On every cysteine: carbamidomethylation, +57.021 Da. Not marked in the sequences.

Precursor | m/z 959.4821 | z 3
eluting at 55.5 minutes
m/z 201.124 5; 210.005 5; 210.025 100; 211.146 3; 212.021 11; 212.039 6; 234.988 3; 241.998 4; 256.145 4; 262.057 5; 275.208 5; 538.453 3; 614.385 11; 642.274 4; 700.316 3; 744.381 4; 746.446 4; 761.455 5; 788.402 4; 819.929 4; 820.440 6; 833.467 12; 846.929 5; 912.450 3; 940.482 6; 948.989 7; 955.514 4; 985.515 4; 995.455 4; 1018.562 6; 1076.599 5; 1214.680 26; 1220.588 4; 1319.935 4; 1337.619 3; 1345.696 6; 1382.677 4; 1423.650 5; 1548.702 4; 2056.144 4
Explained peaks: 275.21 -> y2 +KK, 614.39 -> y5 +PIE, 761.46 -> y6 +F, 1018.56 -> y8 +QE, 1214.68 -> y10 +PV, 201.12 -> b2 +IS, 642.27 -> b5 +YYD
Call: ISYYDPDSKMVTLM(ox)PVQEFPIEKK via the M+2 peak
Certainty: 50%
Could also be: ISYYDPDSKM(ox)VTLMPVQEFPIEKK via the M+2 peak (35%)
The peaks do not settle the modification site.
Protein: Coilin (COIL, Q8RWK8) | Location: 449-472 | Species: Arabidopsis thaliana

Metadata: The sample analysed here came from Arabidopsis thaliana. Experimental condition: strain: Col-0; material: seedlings; time: 2 weeks old. Proteolysis was carried out with trypsin. Setup: Q Exactive, HCD.